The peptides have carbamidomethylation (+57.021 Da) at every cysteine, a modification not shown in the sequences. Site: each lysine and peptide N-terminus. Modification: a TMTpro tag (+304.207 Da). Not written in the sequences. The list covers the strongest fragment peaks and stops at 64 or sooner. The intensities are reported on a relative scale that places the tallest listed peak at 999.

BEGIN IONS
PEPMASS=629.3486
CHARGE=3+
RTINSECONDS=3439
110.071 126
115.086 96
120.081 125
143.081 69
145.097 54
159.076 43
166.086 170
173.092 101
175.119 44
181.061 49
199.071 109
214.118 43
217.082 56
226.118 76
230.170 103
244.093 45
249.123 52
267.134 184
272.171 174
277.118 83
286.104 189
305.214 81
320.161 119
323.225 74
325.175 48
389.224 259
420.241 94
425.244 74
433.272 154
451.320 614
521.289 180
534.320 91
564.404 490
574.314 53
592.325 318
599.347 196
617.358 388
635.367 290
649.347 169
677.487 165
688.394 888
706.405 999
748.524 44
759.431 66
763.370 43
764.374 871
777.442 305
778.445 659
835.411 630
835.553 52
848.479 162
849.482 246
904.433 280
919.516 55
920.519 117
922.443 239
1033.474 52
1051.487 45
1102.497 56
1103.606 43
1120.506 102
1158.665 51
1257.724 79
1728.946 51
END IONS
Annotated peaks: 764.374 = b5+, 835.411 = b6+, 451.320 = y1+, 564.404 = y2+, 592.325 = b3+, 904.433 = b7-H2O+, 922.443 = b7+, 521.289 = b2+, 649.347 = b4+, 677.487 = y3+, 1120.506 = b9-H2O+, 420.241 = b1+, 305.214 = intact tag, 574.314 = b3-H2O+, 1033.474 = b8-H2O+, 835.553 = y5+, 1051.487 = b8+, 244.093 = int AGD, 748.524 = y4+
Peptide call: DTAGDASESALLK
P(correct): 99%
Modifications: only the fixed ones; Precursor mass error: -2.6 ppm; Explained intensity: 38%; Bond coverage: 12 of 12; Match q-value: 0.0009; Species: Rattus norvegicus

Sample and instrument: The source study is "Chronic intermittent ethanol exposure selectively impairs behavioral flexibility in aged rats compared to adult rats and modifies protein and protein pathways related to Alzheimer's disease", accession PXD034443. This sample is of Rattus norvegicus origin. The sample: material: hippocampus; time: young adult (8 weeks old at start); tmt mix: ethanol gavage and water gavage rats; fraction: 20. Peptides were generated by digestion with trypsin. These spectra were measured on Q Exactive HF.